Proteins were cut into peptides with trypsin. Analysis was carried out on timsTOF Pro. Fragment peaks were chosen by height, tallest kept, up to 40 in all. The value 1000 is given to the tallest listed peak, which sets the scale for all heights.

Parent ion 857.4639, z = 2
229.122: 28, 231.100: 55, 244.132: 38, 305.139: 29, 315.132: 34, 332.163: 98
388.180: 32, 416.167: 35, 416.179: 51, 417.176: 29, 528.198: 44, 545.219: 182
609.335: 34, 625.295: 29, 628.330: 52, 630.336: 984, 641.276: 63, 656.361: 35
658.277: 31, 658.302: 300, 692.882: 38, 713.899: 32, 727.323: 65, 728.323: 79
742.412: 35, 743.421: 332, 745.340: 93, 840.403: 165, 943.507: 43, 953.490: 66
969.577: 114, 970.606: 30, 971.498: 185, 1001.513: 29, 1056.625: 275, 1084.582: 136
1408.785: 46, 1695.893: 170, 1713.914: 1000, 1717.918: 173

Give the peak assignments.
231.100 = b2; 315.132 = internal EGQ; 388.180 = a4; 416.179 = b4; 528.198 = b5-17; 545.219 = b5; 630.336 = y5; 641.276 = b6-17; 658.302 = b6; 713.899 = y12^2; 727.323 = b7-18; 728.323 = b7-17; 742.412 = y13^2; 743.421 = y6; 745.340 = b7; 840.403 = b8-18; 943.507 = a9; 953.490 = b9-18; 969.577 = y8; 971.498 = b9; 1056.625 = y9; 1084.582 = b10; 1408.785 = b13; 1713.914 = prec

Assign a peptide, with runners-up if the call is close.
TEGQEISLLLPNLMR
Confidence in the match: 99%

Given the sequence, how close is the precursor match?
By calculation the m/z is 857.4638, which means an error of +0.1 ppm.